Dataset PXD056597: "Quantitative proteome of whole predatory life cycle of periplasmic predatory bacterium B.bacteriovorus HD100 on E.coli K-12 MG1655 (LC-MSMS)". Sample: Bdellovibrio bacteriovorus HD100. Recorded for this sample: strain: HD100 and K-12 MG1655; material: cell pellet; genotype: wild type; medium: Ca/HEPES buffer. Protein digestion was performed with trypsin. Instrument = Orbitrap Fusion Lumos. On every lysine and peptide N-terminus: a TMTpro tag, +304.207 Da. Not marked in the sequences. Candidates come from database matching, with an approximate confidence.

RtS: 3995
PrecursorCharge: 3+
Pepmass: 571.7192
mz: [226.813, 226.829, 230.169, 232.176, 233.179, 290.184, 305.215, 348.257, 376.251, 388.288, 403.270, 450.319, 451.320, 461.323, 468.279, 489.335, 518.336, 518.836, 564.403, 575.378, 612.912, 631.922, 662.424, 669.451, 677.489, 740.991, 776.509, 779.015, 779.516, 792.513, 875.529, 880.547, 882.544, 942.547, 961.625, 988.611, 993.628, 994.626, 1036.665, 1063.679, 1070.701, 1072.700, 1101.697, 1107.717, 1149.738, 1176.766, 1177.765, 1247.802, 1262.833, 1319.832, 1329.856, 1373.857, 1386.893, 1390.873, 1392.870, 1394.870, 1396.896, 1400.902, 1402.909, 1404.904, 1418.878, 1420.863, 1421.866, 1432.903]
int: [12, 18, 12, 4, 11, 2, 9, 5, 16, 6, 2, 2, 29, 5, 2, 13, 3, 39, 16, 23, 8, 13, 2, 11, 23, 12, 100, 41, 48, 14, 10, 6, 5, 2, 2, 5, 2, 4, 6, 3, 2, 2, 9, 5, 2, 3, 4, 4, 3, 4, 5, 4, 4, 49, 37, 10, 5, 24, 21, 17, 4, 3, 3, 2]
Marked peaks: 305.215 whole tag, 348.257 a1, 376.251 b1, 451.320 y1, 461.323 b3++, 489.335 b2, 518.836 b4++, 564.403 y2, 575.378 b5++, 612.912 y5++, 631.922 b6++, 669.451 y6++, 677.489 y3, 792.513 y4, 1036.665 b4, 1149.738 b5, 1262.833 b6
Candidates:
#1 AIKDIIK, 0.65
#2 ALKDILK, 0.35